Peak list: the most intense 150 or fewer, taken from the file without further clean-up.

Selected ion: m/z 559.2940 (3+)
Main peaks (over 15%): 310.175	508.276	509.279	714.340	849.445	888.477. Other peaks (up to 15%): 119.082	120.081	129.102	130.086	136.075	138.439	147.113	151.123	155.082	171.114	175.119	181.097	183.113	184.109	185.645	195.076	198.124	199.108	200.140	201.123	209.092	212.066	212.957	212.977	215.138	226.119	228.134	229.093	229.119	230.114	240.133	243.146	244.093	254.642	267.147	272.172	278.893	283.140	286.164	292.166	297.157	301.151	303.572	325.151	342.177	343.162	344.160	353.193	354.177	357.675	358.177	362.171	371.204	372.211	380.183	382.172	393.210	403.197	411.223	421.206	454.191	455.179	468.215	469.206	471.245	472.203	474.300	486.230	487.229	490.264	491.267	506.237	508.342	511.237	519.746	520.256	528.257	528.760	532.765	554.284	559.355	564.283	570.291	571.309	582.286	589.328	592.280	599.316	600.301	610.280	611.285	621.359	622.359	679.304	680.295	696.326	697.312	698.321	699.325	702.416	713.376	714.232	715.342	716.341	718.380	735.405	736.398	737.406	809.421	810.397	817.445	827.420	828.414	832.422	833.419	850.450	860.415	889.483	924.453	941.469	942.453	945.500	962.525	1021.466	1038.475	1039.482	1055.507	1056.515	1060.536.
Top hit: NKQDLDINNIPTYK
Assignment confidence: 99%
Runners-up: -
Elemental formula: C73H118N20O25
Mass error: +1.5 ppm
Share of listed intensity explained: 75%
Bond coverage: 12 of 13
Protein: Calbindin (CALB1, P04467)
Taxon: Bos taurus
Peak assignments:
129.102: y1-18
130.086: y1-17
136.075: immonium Y
147.113: y1
171.114: internal PT-28
181.097: internal PT-18
199.108: internal PT
200.140: internal IN-28
201.123: internal DL-28
226.119: b2-17
228.134: internal IN
229.093: internal NN
229.119: internal DL
243.146: b2
244.093: internal QD
254.642: y4(2+)
292.166: y2-18
310.175: y2
342.177: internal INN
343.162: internal DIN
344.160: internal PTY-18
353.193: b3-18
354.177: b3-17
357.675: b6(2+)
358.177: b6(2+)+i
362.171: internal PTY
371.204: b3
372.211: b3+i
393.210: y3-18
411.223: y3
468.215: b4-18
469.206: b4-17
471.245: b8(2+)
472.203: internal QDLD
486.230: b4
487.229: b4+i
490.264: y4-18
491.267: y4-18+i
508.276: y4
509.279: y4+i
519.746: b9-17(2+)
528.257: b9(2+)
528.760: b9(2+)+i
582.286: b5-17
599.316: b5
621.359: y5
622.359: y5+i
696.326: b6-18
697.312: b6-17
698.321: b6-17+i
699.325: b6-17+2i
714.340: b6
715.342: b6+i
716.341: b6+2i
718.380: y6-17
735.405: y6
809.421: b7-18
810.397: b7-17
827.420: b7
832.422: y7-17
833.419: y7-17+i
849.445: y7
850.450: y7+i
924.453: b8-17
941.469: b8
945.500: y8-17
962.525: y8
1038.475: b9-17
1039.482: b9-17+i
1055.507: b9
1056.515: b9+i
1060.536: y9-17

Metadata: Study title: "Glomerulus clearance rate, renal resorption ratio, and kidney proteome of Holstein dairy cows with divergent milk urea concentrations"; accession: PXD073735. The biological source of the sample is Bos taurus. The protease here was trypsin. Acquisition was done on Q Exactive HF.